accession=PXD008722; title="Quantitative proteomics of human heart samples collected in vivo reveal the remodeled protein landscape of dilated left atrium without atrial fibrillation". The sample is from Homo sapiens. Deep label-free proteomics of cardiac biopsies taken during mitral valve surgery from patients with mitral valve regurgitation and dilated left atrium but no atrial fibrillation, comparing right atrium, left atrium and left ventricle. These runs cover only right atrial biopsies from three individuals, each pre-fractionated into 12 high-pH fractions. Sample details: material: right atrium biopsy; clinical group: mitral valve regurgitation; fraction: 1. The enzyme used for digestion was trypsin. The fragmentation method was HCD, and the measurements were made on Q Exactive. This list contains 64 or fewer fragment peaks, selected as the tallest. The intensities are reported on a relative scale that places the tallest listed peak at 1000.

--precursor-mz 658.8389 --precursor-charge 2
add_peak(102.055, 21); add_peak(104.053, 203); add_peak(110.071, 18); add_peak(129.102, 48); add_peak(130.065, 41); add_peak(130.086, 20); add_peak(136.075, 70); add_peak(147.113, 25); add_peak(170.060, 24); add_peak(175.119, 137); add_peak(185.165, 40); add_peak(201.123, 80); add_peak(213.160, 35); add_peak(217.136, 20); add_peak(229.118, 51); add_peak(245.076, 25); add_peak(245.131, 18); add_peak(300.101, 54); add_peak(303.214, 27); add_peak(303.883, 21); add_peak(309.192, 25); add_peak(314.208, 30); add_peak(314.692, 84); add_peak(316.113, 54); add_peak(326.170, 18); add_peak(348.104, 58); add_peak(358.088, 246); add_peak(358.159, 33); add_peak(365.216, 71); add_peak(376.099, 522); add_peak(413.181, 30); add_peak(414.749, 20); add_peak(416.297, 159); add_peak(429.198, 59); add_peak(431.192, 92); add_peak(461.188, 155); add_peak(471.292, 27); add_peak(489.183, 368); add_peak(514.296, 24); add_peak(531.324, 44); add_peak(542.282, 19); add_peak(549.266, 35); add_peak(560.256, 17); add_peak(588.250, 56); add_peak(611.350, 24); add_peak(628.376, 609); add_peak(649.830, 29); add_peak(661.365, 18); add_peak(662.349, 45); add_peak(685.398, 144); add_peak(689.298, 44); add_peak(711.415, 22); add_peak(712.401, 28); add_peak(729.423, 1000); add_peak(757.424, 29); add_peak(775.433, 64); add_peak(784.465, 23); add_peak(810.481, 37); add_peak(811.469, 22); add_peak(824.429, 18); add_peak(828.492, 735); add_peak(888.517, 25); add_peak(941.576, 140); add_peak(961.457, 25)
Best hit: C[Pyro-carbamidomethyl]TMLVTPDLKR, probability 70%
Peak assignments: 104.053 is M immonium | 175.119 is y1 | 185.165 is internal-LV-CO | 201.123 is internal-VT | 213.160 is internal-LV | 217.136 is internal-ML-CO | 229.118 is internal-DL | 245.131 is internal-ML | 303.214 is y2 | 314.208 is internal-LVT | 314.692 is y5 2+ | 326.170 is internal-PDL | 348.104 is a3 | 358.088 is b3-H2O | 365.216 is y6 2+ | 376.099 is b3 | 414.749 is y7 2+ | 416.297 is y3 | 461.188 is a4 | 471.292 is y8 2+ | 489.183 is b4 | 514.296 is y4-NH3 | 531.324 is y4 | 560.256 is a5 | 588.250 is b5 | 611.350 is y5-NH3 | 628.376 is y5 | 649.830 is prec-H2O 2+ | 689.298 is b6 | 711.415 is y6-H2O | 712.401 is y6-NH3 | 729.423 is y6 | 810.481 is y7-H2O | 811.469 is y7-NH3 | 828.492 is y7 | 941.576 is y8